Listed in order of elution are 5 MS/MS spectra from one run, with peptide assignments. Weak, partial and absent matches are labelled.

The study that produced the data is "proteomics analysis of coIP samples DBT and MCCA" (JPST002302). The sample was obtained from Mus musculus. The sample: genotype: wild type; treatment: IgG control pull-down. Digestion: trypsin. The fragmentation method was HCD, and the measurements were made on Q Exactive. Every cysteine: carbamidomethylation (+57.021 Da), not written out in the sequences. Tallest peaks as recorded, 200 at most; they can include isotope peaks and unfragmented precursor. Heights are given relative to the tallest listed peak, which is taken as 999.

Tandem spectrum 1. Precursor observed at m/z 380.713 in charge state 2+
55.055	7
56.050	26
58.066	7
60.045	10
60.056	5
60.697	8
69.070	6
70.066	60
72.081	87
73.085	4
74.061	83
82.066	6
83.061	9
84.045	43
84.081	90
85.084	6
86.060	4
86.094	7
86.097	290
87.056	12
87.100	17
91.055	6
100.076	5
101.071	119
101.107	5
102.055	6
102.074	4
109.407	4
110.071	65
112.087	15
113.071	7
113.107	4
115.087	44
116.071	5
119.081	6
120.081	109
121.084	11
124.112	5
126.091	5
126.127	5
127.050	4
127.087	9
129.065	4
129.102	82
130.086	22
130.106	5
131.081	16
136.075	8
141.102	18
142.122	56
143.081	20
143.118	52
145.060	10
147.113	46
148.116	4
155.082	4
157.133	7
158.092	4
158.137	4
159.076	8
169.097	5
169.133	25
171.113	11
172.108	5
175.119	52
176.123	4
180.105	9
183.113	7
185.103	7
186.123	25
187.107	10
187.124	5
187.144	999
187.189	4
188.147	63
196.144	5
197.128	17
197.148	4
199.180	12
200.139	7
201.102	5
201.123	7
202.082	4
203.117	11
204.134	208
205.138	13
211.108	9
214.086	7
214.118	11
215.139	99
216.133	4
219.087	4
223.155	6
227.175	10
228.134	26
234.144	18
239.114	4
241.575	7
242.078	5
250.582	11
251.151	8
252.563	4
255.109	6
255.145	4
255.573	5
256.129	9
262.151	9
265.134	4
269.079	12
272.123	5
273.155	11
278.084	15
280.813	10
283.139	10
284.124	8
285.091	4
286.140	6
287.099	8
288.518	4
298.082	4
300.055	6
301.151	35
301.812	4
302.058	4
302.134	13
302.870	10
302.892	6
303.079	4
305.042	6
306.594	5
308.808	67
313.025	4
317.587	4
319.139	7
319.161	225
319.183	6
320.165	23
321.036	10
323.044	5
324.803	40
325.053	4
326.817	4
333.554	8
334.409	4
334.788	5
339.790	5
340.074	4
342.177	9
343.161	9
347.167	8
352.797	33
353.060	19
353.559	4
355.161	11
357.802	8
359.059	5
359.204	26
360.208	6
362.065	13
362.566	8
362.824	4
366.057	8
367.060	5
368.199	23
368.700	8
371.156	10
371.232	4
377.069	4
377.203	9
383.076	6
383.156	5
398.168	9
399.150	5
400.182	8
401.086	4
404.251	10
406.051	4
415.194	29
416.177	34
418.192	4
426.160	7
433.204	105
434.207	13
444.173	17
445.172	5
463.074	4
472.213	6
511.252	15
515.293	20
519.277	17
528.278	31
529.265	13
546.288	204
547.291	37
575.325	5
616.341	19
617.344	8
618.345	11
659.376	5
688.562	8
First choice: TILNN[Deamidated]GK (99%)
Calculated monoisotopic mass: 759.4127 Da
Protein match: Carbonic anhydrase 3 (Ca3, P16015)
Organism: Mus musculus
Peak identities: a1 = 74.06 | K-NH3 immonium = 84.08 | K-NH3 immonium 13C = 85.08 | L/I immonium = 86.10 | N immonium = 87.06 | L/I immonium 13C = 87.10 | K immonium = 101.11 | y1-H2O = 129.10 | y1-NH3 = 130.09 | y1-H2O 13C = 130.11 | y1 = 147.11 | y1 13C = 148.12 | y2-H2O = 186.12 | y2-NH3 = 187.11 | y2-H2O 13C = 187.12 | a2 = 187.14 | a2 13C = 188.15 | b2-H2O = 197.13 | int. IL-CO = 199.18 | int. LN-CO = 200.14 | y2 = 204.13 | y2 13C = 205.14 | b2 = 215.14 | int. IL = 227.18 | int. LN = 228.13 | y5-NH3++ = 265.13 | int. NN[Deamidated]G = 287.10 | y3-H2O = 301.15 | y3-NH3 = 302.13 | y3 = 319.16 | y3 13C = 320.17 | int. LNN[Deamidated] = 343.16 | int. LNN[Deamidated]G = 400.18 | y4-H2O = 415.19 | y4-NH3 = 416.18 | y4 = 433.20 | y4 13C = 434.21 | y5-NH3 = 529.27 | y5 = 546.29 | y5 13C = 547.29 | y6 = 659.38

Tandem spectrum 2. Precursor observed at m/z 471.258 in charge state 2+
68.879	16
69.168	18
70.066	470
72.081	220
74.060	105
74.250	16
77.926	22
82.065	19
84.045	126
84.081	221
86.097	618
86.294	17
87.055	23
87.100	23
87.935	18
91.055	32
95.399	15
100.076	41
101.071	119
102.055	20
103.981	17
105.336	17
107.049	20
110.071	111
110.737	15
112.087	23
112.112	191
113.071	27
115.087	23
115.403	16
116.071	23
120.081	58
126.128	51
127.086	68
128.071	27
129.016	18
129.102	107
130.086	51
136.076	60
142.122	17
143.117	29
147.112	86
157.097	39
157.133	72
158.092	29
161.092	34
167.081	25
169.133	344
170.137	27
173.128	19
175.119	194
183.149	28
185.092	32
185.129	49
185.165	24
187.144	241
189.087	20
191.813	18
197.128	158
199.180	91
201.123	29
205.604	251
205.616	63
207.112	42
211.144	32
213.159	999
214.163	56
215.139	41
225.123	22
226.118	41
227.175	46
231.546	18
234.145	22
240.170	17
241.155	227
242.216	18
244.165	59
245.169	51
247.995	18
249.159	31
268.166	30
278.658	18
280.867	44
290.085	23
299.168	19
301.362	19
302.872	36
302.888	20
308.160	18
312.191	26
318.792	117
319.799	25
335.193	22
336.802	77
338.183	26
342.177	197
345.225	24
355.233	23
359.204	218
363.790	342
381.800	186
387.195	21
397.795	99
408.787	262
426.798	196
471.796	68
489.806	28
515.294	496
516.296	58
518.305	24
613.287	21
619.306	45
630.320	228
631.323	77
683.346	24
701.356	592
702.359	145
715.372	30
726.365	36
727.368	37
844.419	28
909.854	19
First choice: [Delta:H(2)C(2)]-TLADGVPSR (75%)
Peak identities: P immonium = 70.07 | V immonium = 72.08 | T immonium = 74.06 | L/I immonium = 86.10 | L/I immonium 13C = 87.10 | a1 = 100.08 | R-NH3 immonium = 112.09 | b1 = 128.07 | int. GV-CO = 129.10 | int. GV = 157.10 | int. LA-CO = 157.13 | y1-NH3 = 158.09 | int. PS-H2O = 167.08 | int. VP-CO = 169.13 | int. VP-CO 13C = 170.14 | y1 = 175.12 | int. PS = 185.09 | int. LA = 185.13 | int. VP = 197.13 | a2 = 213.16 | a2 13C = 214.16 | b2 = 241.16 | b3 = 312.19 | y3-NH3 = 342.18 | y3 = 359.20 | y5 = 515.29 | y5 13C = 516.30 | y6 = 630.32 | y6 13C = 631.32 | y7-H2O = 683.35 | y7 = 701.36 | y7 13C = 702.36

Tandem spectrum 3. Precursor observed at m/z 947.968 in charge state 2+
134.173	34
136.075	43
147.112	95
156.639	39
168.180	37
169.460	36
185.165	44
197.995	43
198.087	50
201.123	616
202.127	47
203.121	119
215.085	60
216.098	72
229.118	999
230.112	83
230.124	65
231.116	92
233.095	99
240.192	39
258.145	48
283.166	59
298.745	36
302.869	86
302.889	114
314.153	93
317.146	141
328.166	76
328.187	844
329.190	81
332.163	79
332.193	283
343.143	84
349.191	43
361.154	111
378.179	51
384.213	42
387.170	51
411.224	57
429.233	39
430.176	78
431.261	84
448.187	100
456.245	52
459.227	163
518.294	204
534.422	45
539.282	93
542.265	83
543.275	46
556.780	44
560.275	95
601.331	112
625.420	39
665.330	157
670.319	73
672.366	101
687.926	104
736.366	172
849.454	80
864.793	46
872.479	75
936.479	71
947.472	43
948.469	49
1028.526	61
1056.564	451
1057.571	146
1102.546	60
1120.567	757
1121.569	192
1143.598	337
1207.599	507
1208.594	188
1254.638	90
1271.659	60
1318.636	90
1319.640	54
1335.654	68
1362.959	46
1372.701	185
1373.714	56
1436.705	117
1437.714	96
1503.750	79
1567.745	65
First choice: DIVMTQSPSSLAM[Oxidation]SVGQK (99%)
Calculated monoisotopic mass: 1893.9176 Da
Protein match: Immunoglobulin kappa chain variable 8-24 (Igkv8-24, A0A140T8P5)
Organism: Mus musculus
Peak identities: y1 = 147.11 | int. QS-H2O = 198.09 | a2 = 201.12 | a2 13C = 202.13 | int. VM-CO = 203.12 | int. MT-H2O = 215.09 | int. QS = 216.10 | b2 = 229.12 | int. TQ = 230.11 | b2 13C = 230.12 | int. VM = 231.12 | int. MT = 233.10 | y2-NH3 = 258.15 | int. VMT-H2O = 314.15 | int. TQS = 317.15 | b3 = 328.19 | b3 13C = 329.19 | int. VMT = 332.16 | y3 = 332.19 | int. MTQ-H2O = 343.14 | int. MTQ = 361.15 | y4 = 431.26 | int. MTQS = 448.19 | int. PSSLA = 456.25 | b4 = 459.23 | y5 = 518.29 | b5-H2O = 542.27 | b5 = 560.28 | y6-CH4SO = 601.33 | y6 = 665.33 | b6-H2O = 670.32 | y7-CH4SO = 672.37 | y7 = 736.37 | y8 = 849.45 | y9-CH4SO = 872.48 | y9 = 936.48 | y11-CH4SO = 1056.56 | y11-CH4SO 13C = 1057.57 | y11-H2O = 1102.55 | y11 = 1120.57 | y11 13C = 1121.57 | y12-CH4SO = 1143.60 | y12 = 1207.60 | y12 13C = 1208.59 | y13-CH4SO = 1271.66 | y13-NH3 = 1318.64 | y13-NH3 13C = 1319.64 | y13 = 1335.65 | y14-CH4SO = 1372.70 | y14-CH4SO 13C = 1373.71 | y14 = 1436.71 | y14 13C = 1437.71 | y15-CH4SO = 1503.75 | y15 = 1567.75

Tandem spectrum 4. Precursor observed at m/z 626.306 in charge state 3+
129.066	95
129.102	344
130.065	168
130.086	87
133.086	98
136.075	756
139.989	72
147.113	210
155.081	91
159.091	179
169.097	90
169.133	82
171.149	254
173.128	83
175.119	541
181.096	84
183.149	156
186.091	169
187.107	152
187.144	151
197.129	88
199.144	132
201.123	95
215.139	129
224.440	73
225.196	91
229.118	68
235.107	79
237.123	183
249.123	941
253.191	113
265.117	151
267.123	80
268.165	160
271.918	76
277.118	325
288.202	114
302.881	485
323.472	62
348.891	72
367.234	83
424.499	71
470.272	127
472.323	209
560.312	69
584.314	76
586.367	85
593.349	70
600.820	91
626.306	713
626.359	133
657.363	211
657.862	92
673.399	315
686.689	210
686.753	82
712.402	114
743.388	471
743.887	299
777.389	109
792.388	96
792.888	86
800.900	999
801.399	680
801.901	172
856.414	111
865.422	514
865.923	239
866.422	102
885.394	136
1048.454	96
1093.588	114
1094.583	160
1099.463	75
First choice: unassigned

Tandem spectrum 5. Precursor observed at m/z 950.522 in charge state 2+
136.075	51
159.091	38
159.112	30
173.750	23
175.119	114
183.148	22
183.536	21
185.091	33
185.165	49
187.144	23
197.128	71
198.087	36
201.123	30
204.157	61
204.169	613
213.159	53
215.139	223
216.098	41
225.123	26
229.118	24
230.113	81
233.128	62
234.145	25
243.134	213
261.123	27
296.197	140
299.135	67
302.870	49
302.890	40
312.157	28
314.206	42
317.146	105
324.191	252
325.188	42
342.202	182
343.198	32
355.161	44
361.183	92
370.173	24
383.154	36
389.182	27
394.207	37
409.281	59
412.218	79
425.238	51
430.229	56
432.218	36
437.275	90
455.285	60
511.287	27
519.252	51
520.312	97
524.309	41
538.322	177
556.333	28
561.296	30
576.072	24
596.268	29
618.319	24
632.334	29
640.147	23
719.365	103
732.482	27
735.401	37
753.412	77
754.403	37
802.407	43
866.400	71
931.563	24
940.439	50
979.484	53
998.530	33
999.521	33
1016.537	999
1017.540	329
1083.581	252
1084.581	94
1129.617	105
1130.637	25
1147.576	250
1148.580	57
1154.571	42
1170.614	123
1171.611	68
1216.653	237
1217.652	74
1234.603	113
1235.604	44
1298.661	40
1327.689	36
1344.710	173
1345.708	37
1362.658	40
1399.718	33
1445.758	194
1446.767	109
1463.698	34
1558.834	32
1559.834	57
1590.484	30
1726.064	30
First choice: EIVLTQSIPSLTVSAGER (99%)
Calculated monoisotopic mass: 1899.0313 Da
Protein match: Immunoglobulin kappa variable 8-16 (Igkv8-16, A0A0G2JDG9)
Organism: Mus musculus
Peak identities: y1 = 175.12 | int. PS = 185.09 | int. IV-CO = 185.17 | int. QS-H2O = 198.09 | int. SI = 201.12 | int. IV = 213.16 | a2 = 215.14 | int. QS = 216.10 | b2-H2O = 225.12 | int. TQ = 230.11 | b2 = 243.13 | int. TQS-H2O = 299.14 | a3 = 314.21 | int. TQS = 317.15 | b3-H2O = 324.19 | int. LTQ-H2O = 325.19 | b3 = 342.20 | int. LTQ = 343.20 | y3 = 361.18 | int. LTQS = 430.23 | y4 = 432.22 | b4-H2O = 437.28 | b4 = 455.29 | y5 = 519.25 | b5-H2O = 538.32 | b5 = 556.33 | y6 = 618.32 | y7 = 719.37 | b7-H2O = 753.41 | b7-NH3 = 754.40 | y10-H2O = 998.53 | y10 = 1016.54 | y10 13C = 1017.54 | y11 = 1129.62 | y12 = 1216.65 | y12 13C = 1217.65 | y13-NH3 = 1327.69 | y13 = 1344.71 | y13 13C = 1345.71 | y14 = 1445.76 | y14 13C = 1446.77 | y15 = 1558.83 | y15 13C = 1559.83